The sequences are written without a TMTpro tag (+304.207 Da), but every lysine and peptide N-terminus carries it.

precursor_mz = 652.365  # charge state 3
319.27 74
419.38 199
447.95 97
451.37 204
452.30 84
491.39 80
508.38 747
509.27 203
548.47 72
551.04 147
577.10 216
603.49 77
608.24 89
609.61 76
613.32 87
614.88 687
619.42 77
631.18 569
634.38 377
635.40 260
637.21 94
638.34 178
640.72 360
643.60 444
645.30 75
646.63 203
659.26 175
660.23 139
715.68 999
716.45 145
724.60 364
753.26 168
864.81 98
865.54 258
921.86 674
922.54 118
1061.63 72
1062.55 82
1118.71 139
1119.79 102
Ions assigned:
715.68: b12-H2O++
508.38: y2+
724.60: b12++
451.37: y1+
509.27: y2+ isotope
646.63: p-H2O+++
419.38: y5++
659.26: b11++ or b4+
753.26: b13++
551.04: b9-H2O++
1118.71: b9+
1119.79: b9+ isotope
447.95: y6++
608.24: b10++
613.32: y9++
452.30: y1+ isotope
1061.63: b8+
Rank 1: GILAADESGPTMGK
Reliability: very high
Other possibilities: nothing close
Calculated monoisotopic mass: 1954.0691 Da
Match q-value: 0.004
Measured neutral mass: 1954.073 Da

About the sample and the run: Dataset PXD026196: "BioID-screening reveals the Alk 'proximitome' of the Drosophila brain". The sample was sourced from Drosophila melanogaster. Experimental condition: material: larval brain; extract: streptavidin pull-down of biotinylated proteins. The peptides result from digestion with trypsin. Fragmentation by CID; spectra measured on Orbitrap Fusion Lumos. Low-resolution MS/MS; allow 0.5 m/z on fragment masses.